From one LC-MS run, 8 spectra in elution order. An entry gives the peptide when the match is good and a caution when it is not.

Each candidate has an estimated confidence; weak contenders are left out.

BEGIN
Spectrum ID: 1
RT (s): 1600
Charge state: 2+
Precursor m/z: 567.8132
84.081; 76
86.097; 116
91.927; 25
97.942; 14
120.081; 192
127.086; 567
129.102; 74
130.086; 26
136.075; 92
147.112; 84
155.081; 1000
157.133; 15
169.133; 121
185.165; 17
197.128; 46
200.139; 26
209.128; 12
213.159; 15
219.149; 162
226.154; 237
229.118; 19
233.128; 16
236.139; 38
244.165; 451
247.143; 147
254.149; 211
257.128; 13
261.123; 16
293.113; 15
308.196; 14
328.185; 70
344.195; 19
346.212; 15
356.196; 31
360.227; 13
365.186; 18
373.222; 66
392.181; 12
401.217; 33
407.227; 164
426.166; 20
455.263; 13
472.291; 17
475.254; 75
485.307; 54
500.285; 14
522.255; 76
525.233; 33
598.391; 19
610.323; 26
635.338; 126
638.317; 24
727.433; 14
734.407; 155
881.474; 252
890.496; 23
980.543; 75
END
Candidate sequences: unknown
Measured neutral mass: 1133.612 Da

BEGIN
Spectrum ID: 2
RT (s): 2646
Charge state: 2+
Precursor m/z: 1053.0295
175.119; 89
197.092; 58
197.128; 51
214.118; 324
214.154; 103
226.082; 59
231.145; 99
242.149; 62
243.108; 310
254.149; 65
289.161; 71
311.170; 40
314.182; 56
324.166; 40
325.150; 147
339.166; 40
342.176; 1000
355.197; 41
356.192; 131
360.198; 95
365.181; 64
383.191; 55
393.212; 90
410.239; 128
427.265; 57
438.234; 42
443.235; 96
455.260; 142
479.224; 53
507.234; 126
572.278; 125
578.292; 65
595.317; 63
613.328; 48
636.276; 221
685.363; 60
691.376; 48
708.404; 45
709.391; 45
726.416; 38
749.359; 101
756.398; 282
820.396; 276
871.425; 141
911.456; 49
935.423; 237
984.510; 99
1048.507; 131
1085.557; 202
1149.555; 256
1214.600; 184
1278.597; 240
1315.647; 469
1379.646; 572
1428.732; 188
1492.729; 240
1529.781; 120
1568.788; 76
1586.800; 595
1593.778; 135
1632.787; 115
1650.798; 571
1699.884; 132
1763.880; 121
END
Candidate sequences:
- VNQIGTLTETLDAIEM[Oxidation]ANR	secure, 99%
Precursor mass error: -1.2 ppm; Taxon: Acetivibrio thermocellus; Measured neutral mass: 2104.044 Da
Peak assignments: b3 342.176, y15-CH4SO 1586.800, y12 1379.646, y15 1650.798, y12-CH4SO 1315.647, b2 214.118, int NQ 243.108, y7-CH4SO 756.398, y7 820.396, y10 1149.555, y11 1278.597, y13 1492.729, y8 935.423, y5 636.276, y10-CH4SO 1085.557, y13-CH4SO 1428.732, y11-CH4SO 1214.600, b3-NH3 325.150, b4 455.260, y8-CH4SO 871.425, y14 1593.778, y16-CH4SO 1699.884, int NQI 356.192, y9 1048.507, y4 507.234, y5-CH4SO 572.278, y16 1763.880, y14-CH4SO 1529.781, y15-H2O 1632.787, int QI-CO 214.154, y6 749.359, y9-CH4SO 984.510, y4-CH4SO 443.235, y3 360.198, y1 175.119, y2 289.161, b6-H2O 595.317, int QI 242.149, y6-CH4SO 685.363, b2-NH3 197.092, a4 427.265, a3 314.182, b6 613.328, b7-H2O 708.404, b7-NH3 709.391, b4-NH3 438.234, b3-H2O 324.166, b7 726.416

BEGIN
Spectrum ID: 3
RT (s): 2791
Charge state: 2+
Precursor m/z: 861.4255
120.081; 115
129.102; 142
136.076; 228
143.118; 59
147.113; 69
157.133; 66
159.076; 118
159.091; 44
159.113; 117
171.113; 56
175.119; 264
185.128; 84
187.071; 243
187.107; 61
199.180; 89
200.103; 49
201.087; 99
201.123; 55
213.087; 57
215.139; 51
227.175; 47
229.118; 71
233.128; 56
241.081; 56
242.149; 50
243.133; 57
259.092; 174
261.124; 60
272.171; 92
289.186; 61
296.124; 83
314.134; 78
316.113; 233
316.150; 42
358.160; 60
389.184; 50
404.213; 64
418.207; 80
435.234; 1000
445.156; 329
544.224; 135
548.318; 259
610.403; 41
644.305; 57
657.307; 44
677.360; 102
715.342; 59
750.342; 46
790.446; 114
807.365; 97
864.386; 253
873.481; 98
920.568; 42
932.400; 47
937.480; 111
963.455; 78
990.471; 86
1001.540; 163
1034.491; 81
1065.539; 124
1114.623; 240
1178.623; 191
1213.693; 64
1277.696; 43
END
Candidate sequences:
- DAEEVLQM[Oxidation]LEIPYR	secure, 99%
Precursor mass error: +1.3 ppm; Taxon: Acetivibrio thermocellus; Measured neutral mass: 1720.836 Da
Peak assignments: y3 435.234, b4 445.156, y1 175.119, y4 548.318, b2 187.071, y9-CH4SO 1114.623, b3 316.113, immonium Y 136.076, y9 1178.623, int EE 259.092, y8-CH4SO 1001.540, b5 544.224, y8 1065.539, a2 159.076, y6 790.446, y7 937.480, y5 677.360, int AE 201.087, y7-CH4SO 873.481, y3-NH3 418.207, int EV 229.118, y10-CH4SO 1213.693, int EEV 358.160, int PY 261.124, int LE 243.133, int PY-CO 233.128, int EE-H2O 241.081, int EV-CO 201.123, int LE-CO 215.139, int LQ 242.149, int LQM[Oxidation] 389.184, b8 932.400, b6 657.307, y10 1277.696

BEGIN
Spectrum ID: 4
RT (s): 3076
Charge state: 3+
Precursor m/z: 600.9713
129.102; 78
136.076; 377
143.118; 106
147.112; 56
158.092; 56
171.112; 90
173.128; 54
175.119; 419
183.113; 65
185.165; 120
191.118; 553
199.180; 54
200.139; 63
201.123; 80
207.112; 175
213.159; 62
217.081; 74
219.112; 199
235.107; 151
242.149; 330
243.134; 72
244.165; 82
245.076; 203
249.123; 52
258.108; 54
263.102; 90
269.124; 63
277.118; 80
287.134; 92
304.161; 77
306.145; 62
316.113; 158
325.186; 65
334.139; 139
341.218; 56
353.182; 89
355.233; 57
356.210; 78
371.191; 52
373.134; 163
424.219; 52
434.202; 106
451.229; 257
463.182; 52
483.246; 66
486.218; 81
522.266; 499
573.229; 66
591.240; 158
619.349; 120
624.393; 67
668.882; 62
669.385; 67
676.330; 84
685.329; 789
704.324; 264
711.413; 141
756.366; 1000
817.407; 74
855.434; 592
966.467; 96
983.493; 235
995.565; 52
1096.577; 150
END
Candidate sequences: no peptide assigned
Measured neutral mass: 1799.892 Da

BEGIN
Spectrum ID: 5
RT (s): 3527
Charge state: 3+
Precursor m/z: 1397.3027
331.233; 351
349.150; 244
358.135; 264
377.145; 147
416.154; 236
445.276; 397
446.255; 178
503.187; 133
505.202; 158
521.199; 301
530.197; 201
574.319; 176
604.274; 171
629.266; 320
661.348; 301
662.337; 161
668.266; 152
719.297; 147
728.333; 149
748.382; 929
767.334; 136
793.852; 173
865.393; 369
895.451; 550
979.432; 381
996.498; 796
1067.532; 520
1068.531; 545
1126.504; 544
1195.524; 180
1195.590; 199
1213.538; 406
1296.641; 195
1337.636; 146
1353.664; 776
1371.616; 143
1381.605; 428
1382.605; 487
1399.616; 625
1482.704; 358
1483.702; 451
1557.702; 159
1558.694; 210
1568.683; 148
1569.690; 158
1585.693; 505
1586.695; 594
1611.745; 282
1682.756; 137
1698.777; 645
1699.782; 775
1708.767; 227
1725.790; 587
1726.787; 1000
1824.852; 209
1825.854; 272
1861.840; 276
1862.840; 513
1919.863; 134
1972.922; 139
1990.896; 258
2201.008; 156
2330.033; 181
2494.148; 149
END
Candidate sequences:
- NDWNVVHNFSWWIYGAGGDFVNEEGTQATFSSENALK	secure, 99%
Precursor mass error: -0.4 ppm; Taxon: Acetivibrio thermocellus; Measured neutral mass: 4188.886 Da
Peak assignments: y16 13C 1726.787, y7 748.382, y9 996.498, y13 1353.664, b13 13C 1699.782, b13 1698.777, b11 1399.616, b12 13C 1586.695, y16 1725.790, y8 895.451, y10 13C 1068.531, b9 1126.504, y10 1067.532, b14 13C 1862.840, b12 1585.693, b11-H2O 13C 1382.605, y14 13C 1483.702, b11-H2O 1381.605, b10 1213.538, y4 445.276, b8 979.432, b7 865.393, y14 1482.704, y3 331.233, b5 629.266, y6 661.348, y15 1611.745, b14 1861.840, y17 13C 1825.854, int NFS 349.150, b3 416.154, y16-NH3 1708.767, a12 13C 1558.694, y17 1824.852, b4 530.197, y11 1195.590, y12 1296.641, b10-H2O 1195.524, y5 574.319, a12 1557.702, y21 2201.008, b6 728.333, int GGDF 377.145, a11 1371.616

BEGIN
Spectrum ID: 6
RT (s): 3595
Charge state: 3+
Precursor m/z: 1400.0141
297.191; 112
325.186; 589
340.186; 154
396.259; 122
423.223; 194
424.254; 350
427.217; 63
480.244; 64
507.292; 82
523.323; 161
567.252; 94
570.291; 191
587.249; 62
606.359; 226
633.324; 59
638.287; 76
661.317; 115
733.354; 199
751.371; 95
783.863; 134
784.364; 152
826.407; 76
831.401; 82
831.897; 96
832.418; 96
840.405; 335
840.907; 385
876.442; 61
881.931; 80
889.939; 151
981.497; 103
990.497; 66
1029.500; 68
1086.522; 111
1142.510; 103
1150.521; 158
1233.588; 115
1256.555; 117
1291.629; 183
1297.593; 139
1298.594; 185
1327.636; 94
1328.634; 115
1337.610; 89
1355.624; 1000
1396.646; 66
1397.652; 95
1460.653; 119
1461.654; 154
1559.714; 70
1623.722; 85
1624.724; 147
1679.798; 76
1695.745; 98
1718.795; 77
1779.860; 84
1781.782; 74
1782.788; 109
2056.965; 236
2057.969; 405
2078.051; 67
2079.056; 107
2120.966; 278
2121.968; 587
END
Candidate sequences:
- AM[Oxidation]EGTVLAHTDGGVPNLVVTVPELSAYYFGNM[Oxidation]VYFFEK	probable, 90%
Precursor mass error: +2.1 ppm; Taxon: Acetivibrio thermocellus; Measured neutral mass: 4197.020 Da
Peak assignments: b14 1355.624, int PNL 325.186, y17 13C 2121.968, y17-CH4SO 13C 2057.969, b17²⁺ 13C 840.907, int VPNL 424.254, b17²⁺ 840.405, y17 2120.966, y17-CH4SO 2056.965, y5 733.354, y3 423.223, y4 570.291, y10 13C 1298.594, b14-CH4SO 1291.629, int PNLVV 523.323, y9 1150.521, int PEL 340.186, y11 13C 1461.654, b16²⁺ 13C 784.364, b18²⁺ 889.939, y12 13C 1624.724, y10 1297.593, b16²⁺ 783.863, y11 1460.653, b13 1256.555, int PELSAY 661.317, y10-CH4SO 1233.588, a14 13C 1328.634, y9-CH4SO 1086.522, y14 13C 1782.788, b21 13C 2079.056, b11 1142.510, b17-NH3²⁺ 831.897, y6 832.418, y11-CH4SO 13C 1397.652, a14 1327.636, y9-NH3²⁺ 567.252, b14-H2O 1337.610, y12 1623.722, b17-H2O²⁺ 831.401, b17 1679.798, y14 1781.782, y12-CH4SO 1559.714, y8-CH4SO 1029.500, b21 2078.051, y11-CH4SO 1396.646, int TVPE 427.217, b6-H2O 587.249

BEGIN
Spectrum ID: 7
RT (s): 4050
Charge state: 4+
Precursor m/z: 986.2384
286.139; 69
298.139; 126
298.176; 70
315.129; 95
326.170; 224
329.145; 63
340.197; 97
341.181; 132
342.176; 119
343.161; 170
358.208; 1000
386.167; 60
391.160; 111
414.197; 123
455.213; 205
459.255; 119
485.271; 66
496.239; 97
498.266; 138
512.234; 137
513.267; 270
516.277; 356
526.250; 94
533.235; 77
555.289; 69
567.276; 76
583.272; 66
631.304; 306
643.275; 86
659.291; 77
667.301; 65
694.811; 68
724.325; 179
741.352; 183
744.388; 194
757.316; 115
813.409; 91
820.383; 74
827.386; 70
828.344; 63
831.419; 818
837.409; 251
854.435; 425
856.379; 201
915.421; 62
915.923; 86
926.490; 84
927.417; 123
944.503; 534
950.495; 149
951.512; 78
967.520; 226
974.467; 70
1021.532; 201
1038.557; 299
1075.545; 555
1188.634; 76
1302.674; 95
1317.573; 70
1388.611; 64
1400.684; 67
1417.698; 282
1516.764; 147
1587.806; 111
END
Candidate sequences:
- AVENVNNIIAPEVEGMNVFDQAAVDNLMISLDGTPNK	secure, 99%
Precursor mass error: +1.5 ppm; Taxon: Acetivibrio thermocellus; Measured neutral mass: 3940.924 Da
Peak assignments: y3 358.208, y8 831.419, y10 1075.545, y9 944.503, b8 854.435, y5 516.277, y6 631.304, b10 1038.557, y13 1417.698, b5 513.267, b8-NH3 837.409, b9 967.520, int PEV 326.170, int PEVE 455.213, b10-NH3 1021.532, y7 744.388, b7 741.352, b7-NH3 724.325, int VEN 343.161, b9-NH3 950.495, y14 1516.764, y5-H2O 498.266, int PEVEG 512.234, y3-NH3 341.181, int APE 298.139, b4 414.197, int NNI 342.176, y4 459.255, int FDQ 391.160, y15 1587.806, y3-H2O 340.197, b5-NH3 496.239, int DQA 315.129, y12 1302.674, y8-H2O 813.409, int PEVEGM 643.275, y9-H2O 926.490, y11 1188.634, int VEG 286.139, a5 485.271, int VDN 329.145, int DQAA 386.167

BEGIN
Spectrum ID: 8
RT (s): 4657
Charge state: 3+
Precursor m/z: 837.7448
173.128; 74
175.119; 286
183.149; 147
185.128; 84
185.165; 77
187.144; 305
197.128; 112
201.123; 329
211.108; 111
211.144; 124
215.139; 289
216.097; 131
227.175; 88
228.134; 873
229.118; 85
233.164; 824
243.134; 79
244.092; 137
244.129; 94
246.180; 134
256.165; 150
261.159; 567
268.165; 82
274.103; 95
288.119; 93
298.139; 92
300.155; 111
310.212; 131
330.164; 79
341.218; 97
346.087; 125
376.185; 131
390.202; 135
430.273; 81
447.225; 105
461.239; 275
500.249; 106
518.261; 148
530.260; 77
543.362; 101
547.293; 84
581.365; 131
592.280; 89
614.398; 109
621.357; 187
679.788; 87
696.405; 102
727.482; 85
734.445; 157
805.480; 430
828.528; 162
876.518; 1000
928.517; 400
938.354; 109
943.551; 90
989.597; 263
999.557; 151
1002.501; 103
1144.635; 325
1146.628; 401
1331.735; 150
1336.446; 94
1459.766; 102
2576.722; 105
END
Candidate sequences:
- FIEAMDDDINTADAIAAIFDIVK	probable, 90%
Precursor mass error: -5.0 ppm; Taxon: Acetivibrio thermocellus; Measured neutral mass: 2510.213 Da
Peak assignments: y8 876.518, a2 233.164, b2 261.159, y7 805.480, b4 461.239, y9 989.597, y5 621.357, y6 734.445, int AIA 256.165, b3 390.202, y2 246.180, int IFD 376.185, int DDD 346.087, int DAI 300.155, int AIFD 447.225, int TAD 288.119, b5 592.280

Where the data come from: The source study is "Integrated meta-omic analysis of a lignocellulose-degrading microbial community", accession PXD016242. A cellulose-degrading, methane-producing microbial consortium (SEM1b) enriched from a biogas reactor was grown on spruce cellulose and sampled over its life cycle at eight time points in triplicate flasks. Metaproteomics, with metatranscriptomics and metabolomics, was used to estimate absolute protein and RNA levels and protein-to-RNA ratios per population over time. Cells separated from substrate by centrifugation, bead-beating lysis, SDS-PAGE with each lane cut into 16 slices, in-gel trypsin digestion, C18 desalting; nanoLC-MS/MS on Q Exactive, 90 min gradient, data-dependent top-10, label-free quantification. Recorded for this sample: organism: SEM1b microbial consortium (Ruminiclostridium thermocellum, Coprothermobacter proteolyticus, Methanothermobacter thermautotrophicus and others); material: cells from culture; medium: spruce cellulose medium; time: 18 h. The protein sample was treated with trypsin for digestion. Mass spectrometer: Q Exactive. Fragmentation method: HCD.